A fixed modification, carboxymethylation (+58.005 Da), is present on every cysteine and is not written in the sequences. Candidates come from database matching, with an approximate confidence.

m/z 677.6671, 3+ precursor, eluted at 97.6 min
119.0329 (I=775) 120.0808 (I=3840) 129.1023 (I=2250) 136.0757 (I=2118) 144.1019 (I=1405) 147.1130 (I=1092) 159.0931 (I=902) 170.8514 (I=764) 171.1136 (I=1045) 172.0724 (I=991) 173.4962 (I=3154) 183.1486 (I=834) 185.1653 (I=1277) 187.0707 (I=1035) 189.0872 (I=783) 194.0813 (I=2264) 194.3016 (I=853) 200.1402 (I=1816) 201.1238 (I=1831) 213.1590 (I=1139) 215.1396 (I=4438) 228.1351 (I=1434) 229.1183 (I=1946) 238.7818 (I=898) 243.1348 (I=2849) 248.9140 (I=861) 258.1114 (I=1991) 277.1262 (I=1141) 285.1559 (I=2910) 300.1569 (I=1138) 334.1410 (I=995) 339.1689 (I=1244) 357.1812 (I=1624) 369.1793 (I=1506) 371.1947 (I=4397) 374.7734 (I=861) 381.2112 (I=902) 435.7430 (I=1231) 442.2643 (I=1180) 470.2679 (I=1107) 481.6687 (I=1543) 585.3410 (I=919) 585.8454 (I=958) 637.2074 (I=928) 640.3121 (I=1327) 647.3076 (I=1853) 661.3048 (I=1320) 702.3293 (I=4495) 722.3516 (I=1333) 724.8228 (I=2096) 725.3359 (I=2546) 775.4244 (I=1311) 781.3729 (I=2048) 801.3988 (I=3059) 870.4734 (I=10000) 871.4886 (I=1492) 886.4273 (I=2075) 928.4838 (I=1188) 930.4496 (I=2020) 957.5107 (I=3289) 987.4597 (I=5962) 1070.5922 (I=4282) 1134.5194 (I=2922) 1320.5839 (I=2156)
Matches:
  IEQVIGAGEFGEVCSGHLK: 99%
Formula: C88H139N23O30S
Theoretical neutral mass: 2029.9779 Da
Mass error: +0.8 ppm
Cleavages seen: 11 of 18
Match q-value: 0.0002
Protein match: Ephrin type-B receptor 2 (EPHB2, P29323)
Protein positions: 623-641
Taxon: Homo sapiens
Measured neutral mass: 2029.979 Da
Fragment ions: 987.46 y9, 702.33 y6, 215.14 a2, 371.19 b3, 120.08 imm. F, 801.40 y7, 1134.52 y10, 243.13 b2, 129.10 y1-H2O, 1320.58 y12, 724.82 y14++, 886.43 y17-NH3++, 781.37 y15++, 930.45 y8, 258.11 internal AGE, 357.18 internal EQV, 339.17 internal EQV-H2O, 442.26 a4, 470.27 b4, 147.11 y1, 334.14 internal GEF

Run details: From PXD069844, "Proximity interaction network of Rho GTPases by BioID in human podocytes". The sample comes from Homo sapiens. BioID proximity labelling in immortalized human podocytes with BirA-tagged RhoA, Rac1 and Cdc42 baits. Baits cover wild-type, nucleotide-free and constitutively active forms to map interactors of each nucleotide state. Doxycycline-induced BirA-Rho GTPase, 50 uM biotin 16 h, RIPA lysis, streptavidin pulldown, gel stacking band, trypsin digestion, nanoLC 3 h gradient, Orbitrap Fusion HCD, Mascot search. Sample conditions: material: immortalized podocytes, streptavidin pulldown; treatment: BioID bait Rac1; genotype: nucleotide-free mutant. The sample was digested using trypsin. Which instrument? Orbitrap Fusion.